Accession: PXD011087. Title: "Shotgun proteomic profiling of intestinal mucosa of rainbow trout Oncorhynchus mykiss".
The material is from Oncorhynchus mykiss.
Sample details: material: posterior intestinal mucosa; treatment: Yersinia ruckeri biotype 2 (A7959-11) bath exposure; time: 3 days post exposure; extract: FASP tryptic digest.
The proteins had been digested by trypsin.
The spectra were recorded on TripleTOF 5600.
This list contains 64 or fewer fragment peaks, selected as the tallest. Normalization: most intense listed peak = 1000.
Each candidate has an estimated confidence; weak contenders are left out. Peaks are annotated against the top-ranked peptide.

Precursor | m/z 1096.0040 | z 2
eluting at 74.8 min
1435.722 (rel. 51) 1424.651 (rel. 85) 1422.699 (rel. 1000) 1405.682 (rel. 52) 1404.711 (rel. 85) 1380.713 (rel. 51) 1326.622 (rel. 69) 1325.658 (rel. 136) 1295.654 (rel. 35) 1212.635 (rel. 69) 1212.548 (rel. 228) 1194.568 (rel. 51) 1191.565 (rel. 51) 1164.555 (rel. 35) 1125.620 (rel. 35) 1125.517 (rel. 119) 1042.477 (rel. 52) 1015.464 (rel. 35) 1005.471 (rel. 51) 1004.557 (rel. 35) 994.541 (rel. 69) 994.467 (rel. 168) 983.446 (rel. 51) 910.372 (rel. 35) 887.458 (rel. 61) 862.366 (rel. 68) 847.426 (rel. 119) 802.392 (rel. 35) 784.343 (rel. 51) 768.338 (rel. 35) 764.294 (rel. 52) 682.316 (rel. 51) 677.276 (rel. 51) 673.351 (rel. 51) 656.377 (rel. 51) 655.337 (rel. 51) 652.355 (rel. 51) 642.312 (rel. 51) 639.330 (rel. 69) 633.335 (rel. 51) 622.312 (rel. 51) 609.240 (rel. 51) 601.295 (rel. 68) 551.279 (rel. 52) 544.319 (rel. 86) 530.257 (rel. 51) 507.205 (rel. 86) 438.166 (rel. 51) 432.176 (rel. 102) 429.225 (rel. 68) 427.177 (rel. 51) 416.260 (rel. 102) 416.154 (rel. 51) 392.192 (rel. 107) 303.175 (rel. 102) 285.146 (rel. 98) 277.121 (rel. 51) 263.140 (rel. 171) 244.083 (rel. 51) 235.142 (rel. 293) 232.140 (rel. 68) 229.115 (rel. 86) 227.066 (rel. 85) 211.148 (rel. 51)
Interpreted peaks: 232.140 is y(2), 303.175 is y(3), 416.260 is y(4), 544.319 is y(5), 673.351 is y(6), 847.426 is y(8), 1125.517 is y(10), 1212.548 is y(11), 1325.658 is y(12), 1422.699 is y(13), 263.140 is b(2), 507.205 is b(4), 1194.568 is y(11)-H2O, 1404.711 is y(13)-H2O, 1405.682 is y(13)-NH3, 1005.471 is y(18)-H2O++, 235.142 is a(2), 229.115 is int VE
Leading candidate: YVEDFDPLSMFSSEQIAGR
Probability correct: 0.99
Elemental formula: C97H143N23O33S; Mass error: -0.2 ppm; Share of listed intensity explained: 52%; Cleavages seen: 12 of 18; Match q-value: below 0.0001; Residues the ladder does not order: Y1-V2, E3-D4, F5-D6, M10-F11, G18-R19